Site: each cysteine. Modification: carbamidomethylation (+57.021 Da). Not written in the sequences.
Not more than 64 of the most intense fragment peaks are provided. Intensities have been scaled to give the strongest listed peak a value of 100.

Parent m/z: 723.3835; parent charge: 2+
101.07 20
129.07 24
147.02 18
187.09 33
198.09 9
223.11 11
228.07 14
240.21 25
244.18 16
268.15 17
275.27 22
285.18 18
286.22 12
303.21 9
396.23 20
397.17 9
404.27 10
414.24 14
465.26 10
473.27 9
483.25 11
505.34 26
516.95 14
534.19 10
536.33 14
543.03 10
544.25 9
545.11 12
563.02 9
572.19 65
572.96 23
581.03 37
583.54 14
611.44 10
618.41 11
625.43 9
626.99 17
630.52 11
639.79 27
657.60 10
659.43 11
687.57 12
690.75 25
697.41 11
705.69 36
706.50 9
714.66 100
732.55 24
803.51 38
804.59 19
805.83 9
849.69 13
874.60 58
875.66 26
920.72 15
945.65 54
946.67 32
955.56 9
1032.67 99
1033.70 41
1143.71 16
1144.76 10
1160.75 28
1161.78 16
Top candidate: EGVQSAAANITEKK
Estimated probability: 0.99
Modified residues: none; Elemental formula: C60H104N18O23; Calculated mass: 1444.7522 Da; Precursor error: +0.2 ppm; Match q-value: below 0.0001; Taxon: Toxoplasma gondii; Order not fixed by the main ion series: E1-G2
Assignments: 187.09 b(2), 268.15 b(3)-H2O, 275.27 y(2), 286.22 b(3), 396.23 b(4)-H2O, 404.27 y(3), 414.24 b(4), 473.27 a(5), 483.25 b(5)-H2O, 505.34 y(4), 516.95 y(10) 2+, 572.19 b(6) or y(11)-H2O 2+, 581.03 y(11) 2+, 618.41 y(5), 625.43 b(7)-H2O, 630.52 y(12) 2+, 697.41 b(8)-NH3, 714.66 parent-H2O 2+, 732.55 y(6), 803.51 y(7), 804.59 y(7) 13C, 874.60 y(8), 875.66 y(8) 13C, 945.65 y(9), 946.67 y(9) 13C, 1032.67 y(10), 1033.70 y(10) 13C, 1160.75 y(11), 1161.78 y(11) 13C

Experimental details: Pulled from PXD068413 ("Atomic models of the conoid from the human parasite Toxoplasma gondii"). Biological source: Toxoplasma gondii. Enzyme used for proteolysis: trypsin. The experiment used Orbitrap Eclipse as its mass spectrometer. Fragment tolerance: 0.5 m/z.